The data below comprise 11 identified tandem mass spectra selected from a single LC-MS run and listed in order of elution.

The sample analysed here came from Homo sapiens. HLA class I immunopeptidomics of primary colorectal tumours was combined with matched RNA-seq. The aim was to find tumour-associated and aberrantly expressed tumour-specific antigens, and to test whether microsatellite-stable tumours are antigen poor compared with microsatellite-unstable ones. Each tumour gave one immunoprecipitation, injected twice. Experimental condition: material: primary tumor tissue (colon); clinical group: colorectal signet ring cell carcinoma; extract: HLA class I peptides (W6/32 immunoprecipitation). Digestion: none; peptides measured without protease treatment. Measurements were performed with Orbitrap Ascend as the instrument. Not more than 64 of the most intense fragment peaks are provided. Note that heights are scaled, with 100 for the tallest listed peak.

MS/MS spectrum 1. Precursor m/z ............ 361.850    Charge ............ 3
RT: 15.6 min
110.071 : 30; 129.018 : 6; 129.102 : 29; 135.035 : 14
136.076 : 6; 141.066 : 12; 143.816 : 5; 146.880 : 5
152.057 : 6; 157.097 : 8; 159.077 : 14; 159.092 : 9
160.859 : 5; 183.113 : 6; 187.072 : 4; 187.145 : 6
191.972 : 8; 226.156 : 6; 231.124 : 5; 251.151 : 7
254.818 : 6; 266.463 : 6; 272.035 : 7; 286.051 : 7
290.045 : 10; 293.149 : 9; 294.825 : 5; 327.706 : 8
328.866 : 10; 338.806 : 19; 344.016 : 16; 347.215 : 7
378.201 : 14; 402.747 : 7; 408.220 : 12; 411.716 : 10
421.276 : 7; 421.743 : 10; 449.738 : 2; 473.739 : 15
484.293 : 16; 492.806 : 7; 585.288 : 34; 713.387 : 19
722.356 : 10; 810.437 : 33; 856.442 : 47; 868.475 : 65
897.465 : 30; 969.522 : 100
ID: GESPKHRSW
How sure: high, 99%
Mods: none
Molecular formula: C47H70N16O14
Calculated mass: 1082.5257 Da
Taxon: Homo sapiens
Fragment assignments: immonium H at 110.071 | a2 at 159.077 | immonium W at 159.092 | b2 at 187.072 | y4^2 at 293.149 | y4 at 585.288 | y5 at 713.387 | y6 at 810.437 | y7 at 897.465

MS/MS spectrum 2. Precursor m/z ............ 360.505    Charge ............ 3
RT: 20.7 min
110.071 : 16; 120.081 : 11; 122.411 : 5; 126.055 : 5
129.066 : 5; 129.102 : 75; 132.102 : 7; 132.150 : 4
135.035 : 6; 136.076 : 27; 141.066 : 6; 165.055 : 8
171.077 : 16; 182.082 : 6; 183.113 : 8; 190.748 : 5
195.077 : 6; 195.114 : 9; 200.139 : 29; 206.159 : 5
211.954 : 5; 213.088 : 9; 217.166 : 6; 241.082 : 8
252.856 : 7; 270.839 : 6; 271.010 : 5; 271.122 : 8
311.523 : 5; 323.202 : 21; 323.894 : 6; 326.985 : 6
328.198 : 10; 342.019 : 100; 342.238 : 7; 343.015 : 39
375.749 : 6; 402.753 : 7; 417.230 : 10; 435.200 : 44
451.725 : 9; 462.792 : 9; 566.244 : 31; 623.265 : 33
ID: KAQEGMREM
How sure: high, 99%
Mods: none
Molecular formula: C42H74N14O15S2
Calculated mass: 1078.4899 Da
Taxon: Homo sapiens
Fragment assignments: b2-NH3 at 183.113 | b2 at 200.139 | b3 at 328.198 | y3 at 435.200 | y4 at 566.244 | y5 at 623.265

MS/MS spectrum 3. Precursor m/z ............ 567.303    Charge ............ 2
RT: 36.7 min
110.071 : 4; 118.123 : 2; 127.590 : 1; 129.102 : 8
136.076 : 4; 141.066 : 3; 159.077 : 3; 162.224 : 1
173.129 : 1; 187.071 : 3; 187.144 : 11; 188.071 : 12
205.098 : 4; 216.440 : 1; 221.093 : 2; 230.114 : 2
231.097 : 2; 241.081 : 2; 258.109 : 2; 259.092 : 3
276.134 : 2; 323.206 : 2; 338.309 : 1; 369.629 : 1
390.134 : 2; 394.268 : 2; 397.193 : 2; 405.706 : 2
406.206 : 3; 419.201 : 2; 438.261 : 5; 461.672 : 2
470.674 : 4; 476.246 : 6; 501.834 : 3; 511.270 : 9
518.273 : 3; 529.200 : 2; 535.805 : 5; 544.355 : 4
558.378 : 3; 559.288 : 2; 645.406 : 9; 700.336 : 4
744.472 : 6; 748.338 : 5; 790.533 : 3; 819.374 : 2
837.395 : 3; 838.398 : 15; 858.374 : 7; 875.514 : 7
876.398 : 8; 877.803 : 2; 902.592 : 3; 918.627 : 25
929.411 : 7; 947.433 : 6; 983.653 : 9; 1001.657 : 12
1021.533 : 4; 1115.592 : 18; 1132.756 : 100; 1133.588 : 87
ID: EEMVTGAKRL
How sure: fairly high, 90%
Mods: none
Molecular formula: C47H84N14O16S
Calculated mass: 1132.5910 Da
Taxon: Homo sapiens
Fragment assignments: a2 at 231.097 | b2-H2O at 241.081 | b2 at 259.092 | y6^2 at 323.206 | b3 at 390.134 | y8^2 at 438.261 | y5 at 544.355 | y6 at 645.406 | y7 at 744.472 | y8 at 875.514
Probably mixed in: GEAGAGRGSDAW/2 at m/z 567.25, with b2 at 187.071 | y1 at 205.098 | b3 at 258.109 | y2 at 276.134 | y7 at 748.338 | y8 at 819.374 | b10 at 858.374 | y9 at 876.398 | b11 at 929.411 | y10 at 947.433

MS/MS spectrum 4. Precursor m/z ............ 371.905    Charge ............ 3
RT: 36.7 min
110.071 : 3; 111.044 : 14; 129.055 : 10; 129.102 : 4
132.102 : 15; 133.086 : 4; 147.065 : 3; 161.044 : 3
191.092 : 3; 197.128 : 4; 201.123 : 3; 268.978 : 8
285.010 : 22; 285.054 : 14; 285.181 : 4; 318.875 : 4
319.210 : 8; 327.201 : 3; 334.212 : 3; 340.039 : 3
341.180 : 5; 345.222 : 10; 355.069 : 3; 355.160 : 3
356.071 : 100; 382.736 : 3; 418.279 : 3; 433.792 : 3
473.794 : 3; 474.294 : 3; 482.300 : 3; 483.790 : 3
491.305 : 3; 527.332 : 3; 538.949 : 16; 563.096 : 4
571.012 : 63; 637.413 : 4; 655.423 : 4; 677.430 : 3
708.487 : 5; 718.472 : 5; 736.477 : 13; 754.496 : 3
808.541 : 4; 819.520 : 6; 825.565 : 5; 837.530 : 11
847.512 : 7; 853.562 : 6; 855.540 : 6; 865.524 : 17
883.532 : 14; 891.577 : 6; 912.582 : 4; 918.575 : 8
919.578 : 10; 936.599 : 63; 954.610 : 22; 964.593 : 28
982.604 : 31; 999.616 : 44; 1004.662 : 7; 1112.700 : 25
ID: ELRKKVEVL
How sure: high, 99%
Mods: none
Molecular formula: C50H92N14O14
Calculated mass: 1112.6917 Da
Taxon: Homo sapiens
Fragment assignments: y1 at 132.102 | b5-H2O^2 at 319.210 | b4 at 527.332 | b5-H2O at 637.413 | b5 at 655.423 | b6-H2O at 736.477 | b6 at 754.496 | y7-H2O at 853.562 | a7 at 855.540 | b7-H2O at 865.524 | b7 at 883.532 | a8 at 954.610 | b8-H2O at 964.593 | b8 at 982.604

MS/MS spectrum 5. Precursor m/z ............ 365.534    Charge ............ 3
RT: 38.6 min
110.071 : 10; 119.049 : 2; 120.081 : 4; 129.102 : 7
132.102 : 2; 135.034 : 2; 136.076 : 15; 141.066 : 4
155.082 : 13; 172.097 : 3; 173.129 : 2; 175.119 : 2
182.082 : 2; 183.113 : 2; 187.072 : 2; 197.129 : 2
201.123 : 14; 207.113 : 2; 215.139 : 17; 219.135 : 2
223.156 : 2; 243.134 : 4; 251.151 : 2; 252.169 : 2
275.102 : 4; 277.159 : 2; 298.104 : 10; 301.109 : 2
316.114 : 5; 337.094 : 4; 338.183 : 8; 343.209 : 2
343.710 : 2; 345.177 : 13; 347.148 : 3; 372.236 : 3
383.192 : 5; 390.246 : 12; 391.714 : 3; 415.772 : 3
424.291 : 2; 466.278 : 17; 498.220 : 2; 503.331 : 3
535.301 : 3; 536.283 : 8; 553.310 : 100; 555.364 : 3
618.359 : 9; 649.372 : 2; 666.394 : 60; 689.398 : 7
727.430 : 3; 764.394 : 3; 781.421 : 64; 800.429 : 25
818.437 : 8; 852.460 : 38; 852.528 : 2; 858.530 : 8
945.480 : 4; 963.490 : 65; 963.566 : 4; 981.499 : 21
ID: IEADISKRY
How sure: high, 99%
Mods: none
Molecular formula: C48H79N13O16
Calculated mass: 1093.5768 Da
Taxon: Homo sapiens
Fragment assignments: immonium Y at 136.076 | IS-CO internal at 173.129 | y1 at 182.082 | IS-H2O internal at 183.113 | AD internal at 187.072 | IS internal at 201.123 | a2 at 215.139 | b2 at 243.134 | y4^2 at 277.159 | EAD-H2O internal at 298.104 | EAD internal at 316.114 | y2 at 338.183 | SKR internal at 372.236 | y3 at 466.278 | y4-H2O at 535.301 | y4-NH3 at 536.283 | y4 at 553.310 | y5-NH3 at 649.372 | y5 at 666.394 | y6-NH3 at 764.394 | y6 at 781.421 | y7 at 852.460 | y8-H2O at 963.490 | y8 at 981.499

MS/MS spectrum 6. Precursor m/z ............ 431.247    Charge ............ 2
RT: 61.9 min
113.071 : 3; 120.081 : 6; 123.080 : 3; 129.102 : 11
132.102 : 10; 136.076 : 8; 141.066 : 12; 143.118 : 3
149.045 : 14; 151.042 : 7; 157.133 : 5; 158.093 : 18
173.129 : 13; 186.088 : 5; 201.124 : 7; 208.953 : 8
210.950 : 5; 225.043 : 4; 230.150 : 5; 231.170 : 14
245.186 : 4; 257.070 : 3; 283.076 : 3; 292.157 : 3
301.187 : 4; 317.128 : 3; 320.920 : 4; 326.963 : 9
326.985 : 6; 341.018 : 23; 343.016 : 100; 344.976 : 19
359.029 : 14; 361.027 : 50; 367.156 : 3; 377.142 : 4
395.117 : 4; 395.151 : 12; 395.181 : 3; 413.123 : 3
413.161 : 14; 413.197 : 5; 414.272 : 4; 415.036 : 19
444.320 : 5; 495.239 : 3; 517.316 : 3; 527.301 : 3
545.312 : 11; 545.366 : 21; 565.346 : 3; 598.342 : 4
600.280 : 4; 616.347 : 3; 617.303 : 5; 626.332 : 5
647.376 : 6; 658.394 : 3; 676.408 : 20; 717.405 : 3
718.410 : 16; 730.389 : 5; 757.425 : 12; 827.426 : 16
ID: NAMTKALL
How sure: high, 98%
Mods: none
Molecular formula: C37H68N10O11S
Calculated mass: 860.4790 Da
Taxon: Homo sapiens
Fragment assignments: y1 at 132.102 | a2 at 158.093 | b2 at 186.088 | y2 at 245.186 | b3 at 317.128 | y4 at 444.320 | y5 at 545.366 | b6-NH3 at 600.280 | b6 at 617.303 | y6-H2O at 658.394 | y6 at 676.408 | b7 at 730.389

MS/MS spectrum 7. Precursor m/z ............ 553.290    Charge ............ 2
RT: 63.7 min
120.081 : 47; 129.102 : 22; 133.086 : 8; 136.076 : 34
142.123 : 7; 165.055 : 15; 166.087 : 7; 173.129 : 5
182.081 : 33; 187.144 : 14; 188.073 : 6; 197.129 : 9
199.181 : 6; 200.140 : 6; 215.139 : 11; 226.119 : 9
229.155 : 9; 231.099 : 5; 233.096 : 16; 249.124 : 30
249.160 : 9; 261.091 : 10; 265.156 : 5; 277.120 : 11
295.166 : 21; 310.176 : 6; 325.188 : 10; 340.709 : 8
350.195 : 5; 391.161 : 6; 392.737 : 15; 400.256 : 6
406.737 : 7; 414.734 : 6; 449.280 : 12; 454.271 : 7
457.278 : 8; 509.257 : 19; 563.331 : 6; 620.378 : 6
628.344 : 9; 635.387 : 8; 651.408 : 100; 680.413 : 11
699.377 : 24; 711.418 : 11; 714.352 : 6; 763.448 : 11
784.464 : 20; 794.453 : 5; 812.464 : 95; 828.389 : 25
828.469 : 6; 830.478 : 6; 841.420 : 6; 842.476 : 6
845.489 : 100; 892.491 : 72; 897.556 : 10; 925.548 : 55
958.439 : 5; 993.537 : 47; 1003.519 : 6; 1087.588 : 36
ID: MEPQVKQVF
How sure: high, 98%
Mods: none
Molecular formula: C50H80N12O14S
Calculated mass: 1104.5638 Da
Taxon: Homo sapiens
Fragment assignments: immonium F at 120.081 | y1 at 166.087 | a2 at 233.096 | b2 at 261.091 | y2 at 265.156 | y7-NH3^2 at 414.734 | y5 at 620.378 | y7-NH3 at 828.469 | b7 at 841.420 | y7 at 845.489
Probably mixed in: LTEQRALLY/2 at m/z 553.81, with y1 at 182.081 | b2 at 215.139 | y2 at 295.166 | b5 at 628.344 | y5 at 635.387 | b6 at 699.377 | y6 at 763.448 | b7 at 812.464 | y7 at 892.491 | b8 at 925.548 | y8 at 993.537

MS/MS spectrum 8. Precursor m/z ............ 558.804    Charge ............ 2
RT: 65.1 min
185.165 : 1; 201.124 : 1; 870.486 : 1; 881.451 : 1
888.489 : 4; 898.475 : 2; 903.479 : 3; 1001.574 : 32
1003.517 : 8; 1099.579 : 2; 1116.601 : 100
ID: DIRERVESL
How sure: fairly high, 90%
Mods: none
Molecular formula: C46H81N15O17
Calculated mass: 1115.5935 Da
Taxon: Homo sapiens
Fragment assignments: a2 at 201.124 | y7-H2O at 870.486 | b7-NH3 at 881.451 | y7 at 888.489 | b7 at 898.475 | y8 at 1001.574 | precursor at 1116.601

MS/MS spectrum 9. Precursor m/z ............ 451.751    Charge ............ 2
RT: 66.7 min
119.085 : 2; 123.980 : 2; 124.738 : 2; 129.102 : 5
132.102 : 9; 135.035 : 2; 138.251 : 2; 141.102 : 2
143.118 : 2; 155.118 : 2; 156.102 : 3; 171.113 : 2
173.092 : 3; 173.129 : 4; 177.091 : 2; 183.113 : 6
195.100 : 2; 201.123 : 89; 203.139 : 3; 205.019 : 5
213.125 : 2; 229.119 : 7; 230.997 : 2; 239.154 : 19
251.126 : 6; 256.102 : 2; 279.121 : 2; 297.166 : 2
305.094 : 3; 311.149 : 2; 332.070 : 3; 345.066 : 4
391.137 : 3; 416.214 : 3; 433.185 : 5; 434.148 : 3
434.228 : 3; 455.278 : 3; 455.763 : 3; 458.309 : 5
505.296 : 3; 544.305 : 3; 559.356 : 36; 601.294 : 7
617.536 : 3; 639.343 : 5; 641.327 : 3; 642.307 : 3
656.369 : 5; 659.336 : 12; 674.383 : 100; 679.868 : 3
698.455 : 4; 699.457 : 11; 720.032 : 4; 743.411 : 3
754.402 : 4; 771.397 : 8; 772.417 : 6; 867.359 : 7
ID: DLDTRVAL
How sure: high, 99%
Mods: none
Molecular formula: C38H67N11O14
Calculated mass: 901.4869 Da
Taxon: Homo sapiens
Fragment assignments: y1 at 132.102 | VA-CO internal at 143.118 | VA internal at 171.113 | a2 at 201.123 | y2 at 203.139 | b2 at 229.119 | y4 at 458.309 | y5 at 559.356 | b5 at 601.294 | y6-H2O at 656.369 | y6 at 674.383 | b7 at 771.397

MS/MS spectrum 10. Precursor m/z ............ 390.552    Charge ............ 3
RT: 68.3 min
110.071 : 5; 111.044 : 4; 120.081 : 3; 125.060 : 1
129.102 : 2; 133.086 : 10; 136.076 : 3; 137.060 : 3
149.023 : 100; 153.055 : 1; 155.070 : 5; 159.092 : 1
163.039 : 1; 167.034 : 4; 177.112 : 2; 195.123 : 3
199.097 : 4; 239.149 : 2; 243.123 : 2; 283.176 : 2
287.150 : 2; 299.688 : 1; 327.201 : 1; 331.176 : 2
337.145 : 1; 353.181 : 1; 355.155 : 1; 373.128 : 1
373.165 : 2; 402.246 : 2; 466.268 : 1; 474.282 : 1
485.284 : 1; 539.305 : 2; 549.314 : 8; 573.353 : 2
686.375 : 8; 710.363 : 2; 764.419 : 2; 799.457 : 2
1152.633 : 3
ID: QEILHGAVRF
How sure: fairly high, 90%
Mods: none
Molecular formula: C53H84N16O14
Calculated mass: 1168.6353 Da
Taxon: Homo sapiens
Fragment assignments: immonium H at 110.071 | immonium F at 120.081 | b3-H2O at 353.181 | b4-H2O at 466.268 | y4-H2O at 474.282 | y5 at 549.314 | y6 at 686.375 | y7 at 799.457

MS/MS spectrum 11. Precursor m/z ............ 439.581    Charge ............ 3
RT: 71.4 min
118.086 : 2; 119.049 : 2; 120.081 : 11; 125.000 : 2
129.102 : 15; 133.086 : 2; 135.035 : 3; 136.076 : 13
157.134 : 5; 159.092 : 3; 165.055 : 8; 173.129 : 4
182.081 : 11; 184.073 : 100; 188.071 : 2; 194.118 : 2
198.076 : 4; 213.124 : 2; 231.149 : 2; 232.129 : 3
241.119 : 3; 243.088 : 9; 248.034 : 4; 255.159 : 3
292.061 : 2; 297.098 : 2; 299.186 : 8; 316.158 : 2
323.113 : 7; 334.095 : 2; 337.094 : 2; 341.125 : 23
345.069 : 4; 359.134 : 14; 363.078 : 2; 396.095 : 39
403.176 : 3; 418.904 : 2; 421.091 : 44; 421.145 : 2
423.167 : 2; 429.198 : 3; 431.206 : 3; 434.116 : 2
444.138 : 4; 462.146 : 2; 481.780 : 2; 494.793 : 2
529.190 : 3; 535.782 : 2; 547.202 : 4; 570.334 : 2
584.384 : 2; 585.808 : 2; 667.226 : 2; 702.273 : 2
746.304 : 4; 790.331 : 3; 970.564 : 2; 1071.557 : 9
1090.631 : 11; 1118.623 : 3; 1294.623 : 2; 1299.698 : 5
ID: KEFKDVKLFY
How sure: fairly high, 90%
Mods: none
Molecular formula: C65H97N13O16
Calculated mass: 1315.7176 Da
Taxon: Homo sapiens
Fragment assignments: immonium F at 120.081 | immonium Y at 136.076 | y1 at 182.081 | b2-NH3 at 241.119 | b5-NH3^2 at 316.158 | b8^2 at 494.793 | y4 at 570.334 | y9-H2O^2 at 585.808 | b8-H2O at 970.564 | b9-NH3 at 1118.623